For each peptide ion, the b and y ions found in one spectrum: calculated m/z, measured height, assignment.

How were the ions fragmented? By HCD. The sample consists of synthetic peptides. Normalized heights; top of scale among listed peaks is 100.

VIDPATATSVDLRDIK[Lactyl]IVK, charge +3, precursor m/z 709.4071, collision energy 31
147.113	30	y1
213.160	39	b2
246.181	16	y2
328.187	28	b3
359.265	8	y3
496.277	1	b5
528.842	12	y8^2+
559.381	7	y4
672.465	13	y5
679.406	8	y11^2+
729.930	10	y12^2+
765.448	21	y13^2+
784.420	1	b15^2+
787.492	1	y6
815.972	27	y14^2+
851.491	8	y15^2+
856.441	3	b9
900.017	76	y16^2+
943.594	3	y7
957.531	100	y17^2+
1014.073	3	y18^2+
1056.678	9	y8
1171.704	7	y9
1270.773	1	y10
1339.722	1	b13
1357.805	5	y11
1458.853	3	y12
1630.937	2	y14

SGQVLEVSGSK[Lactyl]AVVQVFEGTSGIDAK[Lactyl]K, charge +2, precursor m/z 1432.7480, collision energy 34
145.061	10	b2
273.119	100	b3
347.229	41	y2
372.188	40	b4
418.266	28	y3
485.272	17	b5
533.293	37	y4
614.314	27	b6
703.398	25	y6
790.430	41	y7
891.478	13	y8
948.500	51	y9
1077.542	21	y10
1224.611	37	y11
1323.679	20	y12
1550.806	14	y14

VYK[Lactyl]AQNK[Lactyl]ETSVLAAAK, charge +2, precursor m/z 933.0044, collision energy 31
147.113	100	y1
218.150	78	y2
263.139	21	b2
289.187	13	y3
360.224	23	y4
463.255	34	b3
473.308	16	y5
534.292	13	b4
572.377	3	y6
603.804	3	b9^2+
647.320	1	b10^2+
659.409	13	y7
666.362	3	y12^2+
753.396	2	b12^2+
760.456	16	y8
776.394	5	b6
889.499	14	y9
976.510	5	b7
1089.615	20	y10
1203.658	12	y11
1331.717	1	y12
1392.701	2	b11
1402.754	25	y13

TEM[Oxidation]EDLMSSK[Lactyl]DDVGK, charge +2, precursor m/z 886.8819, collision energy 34
147.113	12	y1
204.134	48	y2
231.098	63	b2
303.203	27	y3
378.133	14	b3
418.230	26	y4
507.176	4	b4
533.257	30	y5
622.202	17	b5
633.798	3	y11^2+
698.319	2	y12^2+
733.373	20	y6
735.287	6	b6
820.405	37	y7
836.358	1	y14^2+
866.327	2	b7
907.437	100	y8
953.359	1	b8
1038.477	61	y9
1151.561	24	y10
1266.588	26	y11
1395.631	16	y12
1542.666	7	y13